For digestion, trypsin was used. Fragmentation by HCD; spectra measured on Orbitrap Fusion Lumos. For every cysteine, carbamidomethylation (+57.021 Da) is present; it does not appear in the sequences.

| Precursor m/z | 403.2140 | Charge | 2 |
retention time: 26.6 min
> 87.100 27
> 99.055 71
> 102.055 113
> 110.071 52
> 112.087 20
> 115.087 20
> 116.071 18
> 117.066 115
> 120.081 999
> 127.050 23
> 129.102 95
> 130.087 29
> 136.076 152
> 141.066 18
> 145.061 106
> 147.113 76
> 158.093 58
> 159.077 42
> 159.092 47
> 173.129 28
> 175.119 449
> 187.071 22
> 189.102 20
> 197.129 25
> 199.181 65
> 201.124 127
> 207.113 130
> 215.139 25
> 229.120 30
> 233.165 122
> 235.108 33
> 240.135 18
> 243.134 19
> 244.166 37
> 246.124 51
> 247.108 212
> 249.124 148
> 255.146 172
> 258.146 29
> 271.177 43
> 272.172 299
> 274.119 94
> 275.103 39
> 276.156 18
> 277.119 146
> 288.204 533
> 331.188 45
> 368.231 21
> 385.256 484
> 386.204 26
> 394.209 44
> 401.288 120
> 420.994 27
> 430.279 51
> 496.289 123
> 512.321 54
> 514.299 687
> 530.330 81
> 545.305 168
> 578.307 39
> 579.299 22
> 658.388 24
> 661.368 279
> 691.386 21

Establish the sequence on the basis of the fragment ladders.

The precursor, m/z 403.2140 with charge state 2+, has neutral mass 804.413 Da.

y ions in order from the C-terminus, measured from water plus a proton (19.018):
y1 175.119: +156.101 = R
y2 272.172: +97.053 = P
y3 385.256: +113.084 = L/I
y4 514.299: +129.043 = E
y5 661.368: +147.069 = F
Mass difference, last y ion to MH+: 144.05 = possibly G + S (order not shown)

Combined: [gap 144.05]FELPR. These steps give only the mass of each gap. Mass does not tell L from I, so L stands for either.

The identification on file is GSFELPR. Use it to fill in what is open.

Gap 144.05 -> GS (144.053)
The whole peptide comes to 804.413 Da, against 804.413 measured.

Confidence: secure, 98%
Fragment annotation:
102.055	imm E
112.087	imm R-NH3
117.066	a2+
120.081	imm F
127.050	b2-H2O+
145.061	b2+
158.093	y1-NH3+
175.119	y1+
207.113	int. SF-CO
215.139	int. EL-CO
235.108	int. SF
243.134	int. EL
249.124	int. FE-CO
255.146	y2-NH3+
272.172	y2+
274.119	b3-H2O+
277.119	int. FE
331.188	y5++
368.231	y3-NH3+
385.256	y3+
394.209	prec-H2O++
496.289	y4-H2O+
514.299	y4+
661.368	y5+